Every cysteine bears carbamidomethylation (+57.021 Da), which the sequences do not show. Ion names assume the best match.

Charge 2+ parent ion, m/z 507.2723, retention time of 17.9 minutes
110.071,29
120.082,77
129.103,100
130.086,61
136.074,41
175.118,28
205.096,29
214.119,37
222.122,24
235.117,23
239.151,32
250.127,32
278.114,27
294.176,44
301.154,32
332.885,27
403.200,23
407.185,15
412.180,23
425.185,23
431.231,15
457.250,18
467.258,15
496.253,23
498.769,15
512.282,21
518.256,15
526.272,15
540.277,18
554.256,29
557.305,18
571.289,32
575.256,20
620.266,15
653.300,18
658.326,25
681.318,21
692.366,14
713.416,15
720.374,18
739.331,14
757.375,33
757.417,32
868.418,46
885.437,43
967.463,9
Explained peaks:
* 294.18 = y2
* 457.25 = y3
* 571.29 = y4
* 757.38 = y6
* 885.44 = y7
* 557.31 = b5
* 720.37 = b6
* 129.10 = y1-H2O
* 130.09 = y1-NH3
* 554.26 = y4-NH3
* 868.42 = y7-NH3
* 239.15 = b2-H2O
* 540.28 = b5-NH3
* 498.77 = precursor-NH3++
* 214.12 = int VN
* 278.11 = int NY
* 425.19 = int NYF
* 120.08 = imm F
* 136.07 = imm Y
Possible sequences:
1. KQSVNYFK (0.99)
Modifications: none
Molecular formula: C47H72N12O13
Backbone bonds with an ion: 5 of 7
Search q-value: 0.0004
From protein: Syndetin (Vps50, Q8CI71)
Precursor neutral mass: 1012.530 Da

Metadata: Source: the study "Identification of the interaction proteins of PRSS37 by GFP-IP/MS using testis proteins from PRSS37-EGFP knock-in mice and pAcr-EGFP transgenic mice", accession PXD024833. Sample source (organism): Mus musculus. Sample conditions: material: testis; genotype: pAcr-EGFP transgenic; extract: anti-GFP immunoprecipitation. The digest was prepared with trypsin. MS instrument: TripleTOF 5600.